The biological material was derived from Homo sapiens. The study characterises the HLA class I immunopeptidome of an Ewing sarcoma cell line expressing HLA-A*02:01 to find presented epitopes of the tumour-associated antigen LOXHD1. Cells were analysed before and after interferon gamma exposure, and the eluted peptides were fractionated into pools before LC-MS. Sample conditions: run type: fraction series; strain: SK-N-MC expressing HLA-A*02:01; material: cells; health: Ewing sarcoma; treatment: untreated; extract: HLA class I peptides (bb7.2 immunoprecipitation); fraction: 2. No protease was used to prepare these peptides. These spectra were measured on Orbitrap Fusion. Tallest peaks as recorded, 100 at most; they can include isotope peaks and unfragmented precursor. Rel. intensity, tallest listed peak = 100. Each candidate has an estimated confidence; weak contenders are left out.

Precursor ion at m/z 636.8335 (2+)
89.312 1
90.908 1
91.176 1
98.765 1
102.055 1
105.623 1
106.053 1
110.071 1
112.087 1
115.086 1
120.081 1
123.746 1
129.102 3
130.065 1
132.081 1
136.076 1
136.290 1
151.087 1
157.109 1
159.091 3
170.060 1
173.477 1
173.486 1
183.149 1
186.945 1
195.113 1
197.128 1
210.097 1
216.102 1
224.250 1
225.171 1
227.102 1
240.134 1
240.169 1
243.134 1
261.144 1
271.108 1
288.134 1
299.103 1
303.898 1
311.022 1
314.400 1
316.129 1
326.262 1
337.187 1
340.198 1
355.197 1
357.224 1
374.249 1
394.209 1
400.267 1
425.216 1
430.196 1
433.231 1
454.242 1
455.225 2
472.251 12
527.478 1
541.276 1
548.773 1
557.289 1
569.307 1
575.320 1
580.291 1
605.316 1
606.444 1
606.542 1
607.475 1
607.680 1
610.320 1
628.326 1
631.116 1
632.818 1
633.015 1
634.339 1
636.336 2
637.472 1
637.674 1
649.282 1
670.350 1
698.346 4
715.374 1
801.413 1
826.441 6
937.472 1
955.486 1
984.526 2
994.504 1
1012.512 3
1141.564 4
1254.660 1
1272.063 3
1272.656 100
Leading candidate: RISDPEKWEI
How sure: 99%
Lower-ranked matches: none close
Chemical formula: C57H89N15O18; Error: +1.1 ppm; Explained intensity: 83%; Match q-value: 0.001; Source protein: ATP-dependent RNA helicase DHX8 (DHX8, Q14562); Protein's organism: Homo sapiens; Measured neutral mass: 1271.652 Da
Peaks accounted for:
261.14: y2
575.32: y4
801.41: y6
357.22: b3
472.25: b4
569.31: b5
698.35: b6
826.44: b7
1012.51: b8
1141.56: b9
243.13: y2-H2O
340.20: b3-NH3
454.24: b4-H2O
455.23: b4-NH3
994.50: b8-H2O
670.35: a6
984.53: a8
1272.66: parent
337.19: int PEK-H2O
355.20: int PEK
541.28: int PEKW
102.06: Imm-E
112.09: Imm-R-NH3
159.09: Imm-W